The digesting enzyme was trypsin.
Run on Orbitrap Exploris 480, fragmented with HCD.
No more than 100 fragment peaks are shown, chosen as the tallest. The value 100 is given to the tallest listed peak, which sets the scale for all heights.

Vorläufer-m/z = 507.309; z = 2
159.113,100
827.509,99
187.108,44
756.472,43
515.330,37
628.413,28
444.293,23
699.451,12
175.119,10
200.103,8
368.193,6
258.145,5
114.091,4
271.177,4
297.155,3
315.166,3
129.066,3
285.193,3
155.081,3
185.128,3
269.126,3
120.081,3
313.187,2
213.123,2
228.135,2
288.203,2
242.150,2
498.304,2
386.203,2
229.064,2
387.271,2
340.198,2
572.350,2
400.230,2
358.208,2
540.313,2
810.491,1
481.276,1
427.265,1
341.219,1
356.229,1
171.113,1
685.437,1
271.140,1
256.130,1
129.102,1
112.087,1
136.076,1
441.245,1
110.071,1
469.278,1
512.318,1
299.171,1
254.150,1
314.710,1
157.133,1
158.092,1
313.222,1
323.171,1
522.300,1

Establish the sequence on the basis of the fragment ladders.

The precursor m/z of 507.309 at charge 2+ translates to a neutral mass of 1012.603 Da.

The y series goes from the C-terminus, and its starting value is water plus a proton (19.018):
y1 175.119: +156.101 = R
y2 288.203: +113.084 = L/I
y3 387.271: +99.068 = V
y4 444.293: +57.022 = G
y5 515.330: +71.037 = A
y6 628.413: +113.083 = L/I
y7 699.451: +71.038 = A
y8 756.472: +57.021 = G
y9 827.509: +71.037 = A
From the last y ion to the intact peptide (MH+): 186.10 = perhaps S + V (order unknown)

The b series goes from the N-terminus, and its starting value is a proton (1.007):
b2 187.108: +186.101 = perhaps S + V (order unknown)
b3 258.145: +71.037 = A
b4 315.166: +57.021 = G
b5 386.203: +71.037 = A

Partial sequence: [186.101 Da]AGALAGVLR. Mass does not tell L from I, so L stands for either.

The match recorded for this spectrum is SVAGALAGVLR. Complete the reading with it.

SV accounts for the 186.101 gap (calc. 186.100).
The peptide's calculated mass is 1012.603 Da.

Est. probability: 0.99
What each peak is: 112.09 is imm. R-NH3; 129.07 is internal-AG; 157.13 is internal-AL-CO; 158.09 is y1-NH3; 159.11 is a2; 171.11 is internal-VA; 175.12 is y1; 185.13 is internal-AL; 187.11 is b2; 200.10 is internal-AGA; 228.14 is internal-VAG; 242.15 is internal-GAL; 258.15 is b3; 271.18 is y2-NH3; 288.20 is y2; 297.16 is b4-H2O; 299.17 is internal-VAGA; 313.19 is internal-AGAL; 314.71 is y6²⁺; 315.17 is b4; 341.22 is internal-LAGV; 358.21 is a5; 368.19 is b5-H2O; 386.20 is b5; 387.27 is y3; 427.27 is y4-NH3; 444.29 is y4; 481.28 is b6-H2O; 498.30 is precursor-H2O²⁺; 515.33 is y5; 628.41 is y6; 699.45 is y7; 756.47 is y8; 827.51 is y9